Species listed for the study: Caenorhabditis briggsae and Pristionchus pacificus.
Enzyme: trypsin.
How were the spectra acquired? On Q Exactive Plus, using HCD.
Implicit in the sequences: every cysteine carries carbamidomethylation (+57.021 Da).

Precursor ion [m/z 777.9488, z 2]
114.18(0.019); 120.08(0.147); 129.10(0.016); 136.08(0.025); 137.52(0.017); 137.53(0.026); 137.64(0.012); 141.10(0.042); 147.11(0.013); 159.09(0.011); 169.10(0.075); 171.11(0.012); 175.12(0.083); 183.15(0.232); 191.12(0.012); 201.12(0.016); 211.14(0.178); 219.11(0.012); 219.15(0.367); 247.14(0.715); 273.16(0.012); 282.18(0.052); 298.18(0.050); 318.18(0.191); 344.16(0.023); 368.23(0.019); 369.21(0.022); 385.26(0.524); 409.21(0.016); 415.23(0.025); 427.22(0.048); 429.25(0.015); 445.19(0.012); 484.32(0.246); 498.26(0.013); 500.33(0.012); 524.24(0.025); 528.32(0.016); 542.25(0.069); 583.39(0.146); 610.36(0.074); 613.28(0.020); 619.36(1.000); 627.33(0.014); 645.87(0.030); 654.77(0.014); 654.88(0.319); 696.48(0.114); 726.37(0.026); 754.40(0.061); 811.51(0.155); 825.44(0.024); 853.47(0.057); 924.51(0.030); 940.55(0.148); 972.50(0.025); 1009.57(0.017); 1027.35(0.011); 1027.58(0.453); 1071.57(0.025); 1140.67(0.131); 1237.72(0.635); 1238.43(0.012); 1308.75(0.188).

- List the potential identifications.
  VFAPLSEDLVVPIR
Reliability: 99%

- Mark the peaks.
    619.36 y11^2+
  247.14 b2
  1237.72 y11
  385.26 y3
  1027.58 y9
  219.15 a2
  654.88 y12^2+
  484.32 y4
  183.15 int PL-CO
  318.18 b3
  1308.75 y12
  211.14 int PL
  811.51 y7
  940.55 y8
  120.08 F immonium
  583.39 y5
  1140.67 y10
  696.48 y6
  175.12 y1
  169.10 int AP
  610.36 y11-H2O^2+
  542.25 int PLSED
  282.18 int APL
  298.18 int PLS
  427.22 int PLSE
  141.10 int AP-CO
  645.87 y12-H2O^2+
  1071.57 b10
  415.23 b4
  972.50 b9
  369.21 int APLS
  368.23 y3-NH3
  1009.57 y9-H2O
  201.12 int LS
  528.32 b5
  429.25 int FAPL
  445.19 int LSED
  219.11 int FA
  191.12 int FA-CO
  500.33 a5